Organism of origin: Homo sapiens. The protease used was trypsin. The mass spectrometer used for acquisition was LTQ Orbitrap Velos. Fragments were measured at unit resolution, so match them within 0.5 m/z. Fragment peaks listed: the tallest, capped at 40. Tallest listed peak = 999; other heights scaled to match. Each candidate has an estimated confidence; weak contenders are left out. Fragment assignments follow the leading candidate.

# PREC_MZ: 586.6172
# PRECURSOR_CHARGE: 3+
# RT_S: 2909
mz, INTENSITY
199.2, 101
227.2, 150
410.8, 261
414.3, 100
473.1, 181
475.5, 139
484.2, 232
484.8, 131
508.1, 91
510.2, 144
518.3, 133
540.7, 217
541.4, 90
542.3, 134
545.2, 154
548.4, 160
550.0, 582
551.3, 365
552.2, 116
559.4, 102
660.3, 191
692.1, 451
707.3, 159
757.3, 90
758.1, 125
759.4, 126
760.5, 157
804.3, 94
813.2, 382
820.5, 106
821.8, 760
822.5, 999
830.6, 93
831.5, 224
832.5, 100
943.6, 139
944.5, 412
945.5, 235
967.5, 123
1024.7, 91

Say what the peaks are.
ion	m/z
y6	660.3
b7	707.3
b8	820.5
b8++	410.8
b9	967.5
b9++	484.2
b10++	550.0
b13++	692.1
b14++	757.3
b15++	821.8
y2-H2O	227.2
b10-H2O++	540.7
b9-H2O++ or y4	475.5
b15-H2O++ or b15-NH3++	813.2

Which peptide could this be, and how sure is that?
{"HNPTGTVLFMGQVMEP": "confident"}

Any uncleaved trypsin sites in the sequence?
No.